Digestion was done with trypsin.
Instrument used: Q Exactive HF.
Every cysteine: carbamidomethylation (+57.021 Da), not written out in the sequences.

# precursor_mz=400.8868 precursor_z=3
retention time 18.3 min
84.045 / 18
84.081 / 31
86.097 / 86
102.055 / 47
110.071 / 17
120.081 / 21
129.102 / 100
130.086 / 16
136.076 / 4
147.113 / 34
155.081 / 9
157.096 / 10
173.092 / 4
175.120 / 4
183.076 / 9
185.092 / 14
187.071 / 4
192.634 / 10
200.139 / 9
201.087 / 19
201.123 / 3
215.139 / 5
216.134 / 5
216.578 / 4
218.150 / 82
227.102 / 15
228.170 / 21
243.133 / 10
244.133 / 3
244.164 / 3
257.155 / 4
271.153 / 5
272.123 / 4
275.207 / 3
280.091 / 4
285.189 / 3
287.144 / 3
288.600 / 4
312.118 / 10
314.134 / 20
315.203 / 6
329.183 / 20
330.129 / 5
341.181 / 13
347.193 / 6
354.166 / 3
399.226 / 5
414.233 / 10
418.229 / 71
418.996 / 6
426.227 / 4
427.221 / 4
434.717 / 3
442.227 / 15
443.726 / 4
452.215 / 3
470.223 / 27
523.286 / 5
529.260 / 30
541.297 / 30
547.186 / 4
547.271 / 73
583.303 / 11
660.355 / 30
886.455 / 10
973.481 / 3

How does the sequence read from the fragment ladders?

The precursor's neutral mass is 1199.639 Da, given m/z 400.8868 and charge 3+.

y series, read from the C-terminus, starting from water plus a proton (19.018):
y1 147.113: +128.095 = K
y2 218.150: +71.037 = A
y3 347.193: +129.043 = E
y4 418.229: +71.036 = A
y5 547.271: +129.042 = a gap consistent with E
y6 660.355: +113.084 = L/I
y8 886.455: +226.100 = tentatively E + P, order unknown
y9 973.481: +87.026 = S
From: last y ion; to: whole peptide (MH+); difference: 227.16 = tentatively K + V, order unknown

b ladder from the N-terminus, baseline proton = 1.007:
b2 228.170: +227.163 = tentatively K + V, order unknown
b3 315.203: +87.033 = S
b5 541.297: +226.094 = tentatively E + P, order unknown

That gives {227.163}S{226.094}L{129.042}AEAK; these steps do not settle the rest. L is written for L/I.

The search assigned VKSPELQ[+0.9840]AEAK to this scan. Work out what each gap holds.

- VK: calculated 227.163, observed 227.163
- PE: calculated 226.095, observed 226.094
- Q[+0.9840]: calculated 129.043, observed 129.042
Peptide mass: 1199.640 Da (calculated).

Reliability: 99%
Annotated peaks: y1 = 147.113 | y2 = 218.150 | y3 = 347.193 | y4 = 418.229 | y5 = 547.271 | y6 = 660.355 | y8 = 886.455 | y8^2 = 443.726 | y9 = 973.481 | b2 = 228.170 | b3 = 315.203 | b5 = 541.297 | b5^2 = 271.153 | y1-18 = 129.102 | y1-17 = 130.086 | y2-18 = 200.139 | y2-17 = 201.123 | y3-18 = 329.183 | y5-18 = 529.260 | b5-18 = 523.286 | internal SP-28 = 157.096 | internal Q[+0.9840]A-28 = 173.092 | internal SP = 185.092 | internal Q[+0.9840]A = 201.087 | internal EL-28 = 215.139 | internal KS = 216.134 | internal PE = 227.102 | internal EL = 243.133 | internal AEA = 272.123 | internal Q[+0.9840]AE-18 = 312.118 | internal SPE = 314.134 | internal Q[+0.9840]AE = 330.129 | internal SPEL = 427.221 | internal KSPE = 442.227 | imm. E-18 = 84.045 | imm. K-17 = 84.081 | imm. L/I = 86.097 | imm. E = 102.055